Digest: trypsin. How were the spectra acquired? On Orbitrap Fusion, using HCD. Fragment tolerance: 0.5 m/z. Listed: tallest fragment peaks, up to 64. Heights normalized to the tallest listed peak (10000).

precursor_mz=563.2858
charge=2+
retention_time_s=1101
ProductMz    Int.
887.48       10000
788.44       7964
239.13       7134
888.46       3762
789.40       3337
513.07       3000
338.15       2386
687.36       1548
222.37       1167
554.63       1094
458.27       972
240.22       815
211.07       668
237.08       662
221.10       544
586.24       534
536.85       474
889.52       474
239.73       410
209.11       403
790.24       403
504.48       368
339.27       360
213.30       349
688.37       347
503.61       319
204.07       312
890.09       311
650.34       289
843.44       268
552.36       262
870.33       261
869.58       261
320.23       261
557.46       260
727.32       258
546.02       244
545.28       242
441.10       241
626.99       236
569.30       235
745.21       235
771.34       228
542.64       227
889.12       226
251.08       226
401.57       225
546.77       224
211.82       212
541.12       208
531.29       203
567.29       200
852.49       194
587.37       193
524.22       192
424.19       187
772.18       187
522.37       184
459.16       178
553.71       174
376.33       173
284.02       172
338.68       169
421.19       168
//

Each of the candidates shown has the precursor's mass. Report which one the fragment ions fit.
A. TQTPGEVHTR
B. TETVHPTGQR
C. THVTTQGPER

Answer: C
Count of matched b and y ions: 1 for A, 1 for B and 9 for C.

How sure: 99%
Peaks accounted for:
y8	887.48
y7	788.44
b2	239.13
y8 iso1	888.46
y7 iso1	789.40
y9++	513.07
b3	338.15
y6	687.36
prec-H2O++	554.63
y4	458.27
a2	211.07
b2-H2O	221.10
y5	586.24
y6 iso1	688.37
b6-H2O	650.34
b3-H2O	320.23
y5-NH3	569.30
y7-NH3	771.34
y5 iso1	587.37
y4 iso1	459.16
b4-H2O	421.19